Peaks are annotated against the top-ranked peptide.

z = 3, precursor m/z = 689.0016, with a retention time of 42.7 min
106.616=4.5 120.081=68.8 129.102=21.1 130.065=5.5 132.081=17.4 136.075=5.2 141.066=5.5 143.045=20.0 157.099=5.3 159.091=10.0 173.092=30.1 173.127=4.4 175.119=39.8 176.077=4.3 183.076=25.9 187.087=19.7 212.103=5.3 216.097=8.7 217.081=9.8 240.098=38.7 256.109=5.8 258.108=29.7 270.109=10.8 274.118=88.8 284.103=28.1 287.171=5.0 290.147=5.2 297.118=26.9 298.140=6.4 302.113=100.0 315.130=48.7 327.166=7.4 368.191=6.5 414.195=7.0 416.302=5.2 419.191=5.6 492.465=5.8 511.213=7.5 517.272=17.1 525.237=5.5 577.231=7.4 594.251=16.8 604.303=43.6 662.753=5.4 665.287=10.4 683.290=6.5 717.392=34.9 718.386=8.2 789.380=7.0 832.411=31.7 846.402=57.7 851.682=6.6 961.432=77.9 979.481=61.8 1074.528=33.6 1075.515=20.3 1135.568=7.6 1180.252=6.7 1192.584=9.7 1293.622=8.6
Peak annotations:
120.081	Imm-F
129.102	int(GV-CO)
157.099	int(GV)
173.092	a2
175.119	y1
183.076	b2-H2O
216.097	int(TGG)
217.081	int(DT)
240.098	b3-H2O
258.108	b3
290.147	y2
297.118	b4-H2O
315.130	b4
414.195	b5
419.191	int(GVFD)
511.213	b6-H2O
517.272	y4
604.303	y5
683.290	b8-H2O
717.392	y6
832.411	y7
979.481	y8
1135.568	y10
1192.584	y11
1293.622	y12
Proposed peptides:
* [Acetyl]-GTGGVDTAATGGVFDISNLDR, probability 0.99
Elemental formula: C86H137N25O34
Calculated monoisotopic mass: 2063.9760 Da
Matched intensity: 49%
Bonds covered: 13 of 20
Species: Homo sapiens
Residues the ladder does not order: G1-G3, D6-A9, G12-V13, N18-L19

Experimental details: Sample: Homo sapiens. Recorded for this sample: run type: fraction series; material: post-mortem brain tissue; clinical group: dementia; fraction: ERLIC fraction 18. Digestion of the proteins employed trypsin. Fragmentation was done with HCD.